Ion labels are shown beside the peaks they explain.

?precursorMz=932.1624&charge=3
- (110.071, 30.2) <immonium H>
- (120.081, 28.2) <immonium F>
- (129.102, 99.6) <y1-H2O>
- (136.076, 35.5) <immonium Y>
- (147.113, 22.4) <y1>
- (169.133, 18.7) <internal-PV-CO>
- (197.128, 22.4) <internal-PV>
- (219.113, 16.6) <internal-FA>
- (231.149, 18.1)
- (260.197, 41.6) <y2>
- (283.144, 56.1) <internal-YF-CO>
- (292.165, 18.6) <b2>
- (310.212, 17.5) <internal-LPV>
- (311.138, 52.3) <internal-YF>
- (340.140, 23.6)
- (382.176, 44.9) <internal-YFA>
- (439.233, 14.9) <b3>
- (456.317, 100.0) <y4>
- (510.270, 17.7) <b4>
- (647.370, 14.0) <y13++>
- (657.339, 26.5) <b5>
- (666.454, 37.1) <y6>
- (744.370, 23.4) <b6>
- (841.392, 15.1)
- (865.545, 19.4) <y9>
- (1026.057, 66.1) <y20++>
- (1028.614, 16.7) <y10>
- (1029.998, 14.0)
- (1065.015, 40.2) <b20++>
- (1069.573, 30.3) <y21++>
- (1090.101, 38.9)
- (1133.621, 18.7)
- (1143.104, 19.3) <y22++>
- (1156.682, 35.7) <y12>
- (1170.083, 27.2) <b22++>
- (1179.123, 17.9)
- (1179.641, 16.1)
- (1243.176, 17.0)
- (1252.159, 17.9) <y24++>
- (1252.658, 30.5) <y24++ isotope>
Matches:
- KYFAFSPGYVNLNHGAYGAAPLPVLK (99%)
Mods: none
Formula: C135H196N32O33
Error: +0.4 ppm
Explained intensity: 85%
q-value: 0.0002
Observed mass: 2793.465 Da

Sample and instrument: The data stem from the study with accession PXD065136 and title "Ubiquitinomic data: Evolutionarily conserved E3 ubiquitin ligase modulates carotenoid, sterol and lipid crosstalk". The biological source of the sample is Phaffia rhodozyma. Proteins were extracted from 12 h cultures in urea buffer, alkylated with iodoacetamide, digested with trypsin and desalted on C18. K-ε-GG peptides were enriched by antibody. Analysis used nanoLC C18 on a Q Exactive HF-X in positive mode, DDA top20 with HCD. Recorded for this sample: strain: CBS 6938; material: cells; time: 12 h culture; extract: K-ε-GG ubiquitin remnant peptide enrichment. Digestion of the proteins employed trypsin. Peptides were fragmented with HCD and the spectra were recorded on Q Exactive HF-X.